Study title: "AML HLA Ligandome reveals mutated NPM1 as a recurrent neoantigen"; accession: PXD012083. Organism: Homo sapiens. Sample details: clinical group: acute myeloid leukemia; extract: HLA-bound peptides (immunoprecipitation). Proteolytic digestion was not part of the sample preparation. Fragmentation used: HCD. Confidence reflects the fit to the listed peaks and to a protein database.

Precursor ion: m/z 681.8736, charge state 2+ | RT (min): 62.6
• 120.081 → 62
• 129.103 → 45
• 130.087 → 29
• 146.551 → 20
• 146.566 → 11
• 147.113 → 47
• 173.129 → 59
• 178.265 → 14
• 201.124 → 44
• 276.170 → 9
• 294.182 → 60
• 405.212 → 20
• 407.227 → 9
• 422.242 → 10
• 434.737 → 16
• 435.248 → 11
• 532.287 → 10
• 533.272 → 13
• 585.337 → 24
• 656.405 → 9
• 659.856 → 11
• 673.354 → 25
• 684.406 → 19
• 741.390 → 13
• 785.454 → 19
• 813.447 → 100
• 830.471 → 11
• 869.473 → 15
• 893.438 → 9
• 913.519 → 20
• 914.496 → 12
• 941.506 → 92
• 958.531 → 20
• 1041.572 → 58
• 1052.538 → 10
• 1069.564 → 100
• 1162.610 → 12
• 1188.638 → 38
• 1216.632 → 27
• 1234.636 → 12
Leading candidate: TVIRDVEQQFK
Conf.: high, 99%
PTMs: none
Elemental formula: C60H99N17O19
Calculated monoisotopic mass: 1361.7303 Da
Mass error: +1.7 ppm
Bonds covered: 8 of 10
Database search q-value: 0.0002
Species: Homo sapiens
Identified fragments: 147.113 -> y1, 294.182 -> y2, 422.242 -> y3, 893.438 -> y7, 1162.610 -> y9, 201.124 -> b2, 585.337 -> b5, 684.406 -> b6, 813.447 -> b7, 407.227 -> b7++, 941.506 -> b8, 1069.564 -> b9, 1216.632 -> b10, 129.103 -> y1-H2O, 130.087 -> y1-NH3, 276.170 -> y2-H2O, 405.212 -> y3-NH3, 532.287 -> y4-H2O, 533.272 -> y4-NH3, 1052.538 -> b9-NH3, 173.129 -> a2, 785.454 -> a7, 1041.572 -> a9, 1188.638 -> a10, 673.354 -> prec-NH3++, 120.081 -> F immonium